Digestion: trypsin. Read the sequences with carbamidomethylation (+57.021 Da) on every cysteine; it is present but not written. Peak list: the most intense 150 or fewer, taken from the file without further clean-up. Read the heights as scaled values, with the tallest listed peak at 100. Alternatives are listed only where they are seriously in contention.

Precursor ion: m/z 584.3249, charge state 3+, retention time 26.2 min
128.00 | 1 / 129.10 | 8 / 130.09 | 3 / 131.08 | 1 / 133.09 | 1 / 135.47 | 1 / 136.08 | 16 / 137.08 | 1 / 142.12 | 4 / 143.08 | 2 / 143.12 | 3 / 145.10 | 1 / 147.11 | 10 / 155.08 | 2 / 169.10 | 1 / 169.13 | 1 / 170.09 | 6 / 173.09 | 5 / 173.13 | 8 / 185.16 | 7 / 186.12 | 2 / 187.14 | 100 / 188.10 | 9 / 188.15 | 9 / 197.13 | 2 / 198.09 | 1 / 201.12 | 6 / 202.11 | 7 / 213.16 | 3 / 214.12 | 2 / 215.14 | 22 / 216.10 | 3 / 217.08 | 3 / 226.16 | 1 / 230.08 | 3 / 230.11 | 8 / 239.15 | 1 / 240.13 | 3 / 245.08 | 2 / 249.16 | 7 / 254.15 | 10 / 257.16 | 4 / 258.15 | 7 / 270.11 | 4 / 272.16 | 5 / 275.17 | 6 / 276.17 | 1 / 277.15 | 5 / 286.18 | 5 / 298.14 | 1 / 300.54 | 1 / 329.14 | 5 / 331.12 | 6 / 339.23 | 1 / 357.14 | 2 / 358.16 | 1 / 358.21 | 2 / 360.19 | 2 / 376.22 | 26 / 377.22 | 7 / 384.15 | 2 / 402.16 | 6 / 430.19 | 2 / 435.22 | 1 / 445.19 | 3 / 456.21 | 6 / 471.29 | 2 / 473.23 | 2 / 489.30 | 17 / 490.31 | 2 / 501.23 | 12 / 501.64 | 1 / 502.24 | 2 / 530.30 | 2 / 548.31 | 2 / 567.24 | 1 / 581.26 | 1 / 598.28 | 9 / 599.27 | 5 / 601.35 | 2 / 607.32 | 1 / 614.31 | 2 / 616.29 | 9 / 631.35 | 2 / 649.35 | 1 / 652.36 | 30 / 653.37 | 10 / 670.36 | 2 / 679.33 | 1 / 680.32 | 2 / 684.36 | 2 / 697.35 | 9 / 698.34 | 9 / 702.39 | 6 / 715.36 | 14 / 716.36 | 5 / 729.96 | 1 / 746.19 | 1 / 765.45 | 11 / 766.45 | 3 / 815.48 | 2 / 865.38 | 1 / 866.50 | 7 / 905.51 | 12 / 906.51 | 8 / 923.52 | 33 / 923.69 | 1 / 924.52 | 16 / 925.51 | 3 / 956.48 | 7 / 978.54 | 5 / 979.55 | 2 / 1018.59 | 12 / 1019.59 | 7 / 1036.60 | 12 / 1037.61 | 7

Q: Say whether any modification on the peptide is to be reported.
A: No, none to report.

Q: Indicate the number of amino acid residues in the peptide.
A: Length: 16 residues.

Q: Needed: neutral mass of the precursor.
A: First m/z − 1.00728, then × 3: 1749.953 Da.

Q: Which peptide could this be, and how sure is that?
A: TIATDNVLGTLYLTQK (confidence 99%)

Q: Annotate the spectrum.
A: 129.10 y_1-H2O, 130.09 y_1-NH3, 136.08 imm Y, 137.08 imm Y isotope, 145.10 int AT-CO, 147.11 y_1, 155.08 int AT-H2O, 173.09 int AT, 185.16 int VL-CO, 186.12 int NV-CO, 187.14 a_2, 188.15 a_2 isotope, 197.13 b_2-H2O, 213.16 int VL, 214.12 int NV, 215.14 b_2, 217.08 int TD, 230.08 int DN, 230.11 int TQ, 249.16 int LY-CO, 254.15 int LGT-H2O, 257.16 y_2-H2O, 258.15 y_2-NH3, 272.16 int LGT, 275.17 y_2, 276.17 y_2 isotope, 277.15 int LY, 286.18 b_3, 329.14 int DNV, 331.12 int TDN, 358.21 y_3-H2O, 376.22 y_3, 377.22 y_3 isotope, 402.16 int ATDN, 430.19 int TDNV, 435.22 int GTLY, 471.29 y_4-H2O, 489.30 y_4, 490.31 y_4 isotope, 598.28 b_6-H2O, 599.27 b_6-NH3, 616.29 b_6, 652.36 y_5, 653.37 y_5 isotope, 697.35 b_7-H2O, 715.36 b_7, 716.36 b_7 isotope, 765.45 y_6, 766.45 y_6 isotope, 866.50 y_7, 905.51 y_8-H2O, 906.51 y_8-H2O isotope, 923.52 y_8, 924.52 y_8 isotope, 925.51 y_8 2nd isotope, 1018.59 y_9-H2O, 1019.59 y_9-H2O isotope, 1036.60 y_9, 1037.61 y_9 isotope

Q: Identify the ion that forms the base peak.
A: m/z 187.14 is a_2: the first 2 residues (TI), charge 1+, minus CO.